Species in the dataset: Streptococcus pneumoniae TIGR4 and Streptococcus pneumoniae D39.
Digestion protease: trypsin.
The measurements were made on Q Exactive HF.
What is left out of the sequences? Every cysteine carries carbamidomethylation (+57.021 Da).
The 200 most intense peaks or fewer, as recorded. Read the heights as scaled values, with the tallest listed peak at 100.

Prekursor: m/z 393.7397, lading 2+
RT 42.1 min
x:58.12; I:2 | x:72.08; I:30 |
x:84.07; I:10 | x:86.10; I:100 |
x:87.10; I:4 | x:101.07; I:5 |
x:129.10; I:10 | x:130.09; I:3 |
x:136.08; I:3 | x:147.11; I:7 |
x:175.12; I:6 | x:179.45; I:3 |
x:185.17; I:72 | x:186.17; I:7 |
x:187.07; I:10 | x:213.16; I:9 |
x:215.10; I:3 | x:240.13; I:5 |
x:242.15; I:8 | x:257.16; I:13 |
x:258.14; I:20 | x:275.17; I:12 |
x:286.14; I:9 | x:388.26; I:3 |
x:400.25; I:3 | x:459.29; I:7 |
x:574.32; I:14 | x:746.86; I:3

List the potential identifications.
LVDALQK (confident)

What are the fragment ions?
imm(V) (72.08); imm(L/I) (86.10); imm(L/I) isotope (87.10); imm(Q) (101.07); y1-H2O (129.10); y1-NH3 (130.09); y1 (147.11); a2 (185.17); a2 isotope (186.17); int DA (187.07); b2 (213.16); int VD (215.10); int LQ (242.15); y2-NH3 (258.14); y2 (275.17); int VDA (286.14); y3 (388.26); y4 (459.29); y5 (574.32)

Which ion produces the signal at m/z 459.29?
m/z 459.29 corresponds to y4, i.e. the last 4 residues (ALQK), charge 1+.

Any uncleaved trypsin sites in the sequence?
Zero.

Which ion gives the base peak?
The peak at m/z 86.10 comes from imm(L/I), that is, the immonium ion of leucine or isoleucine.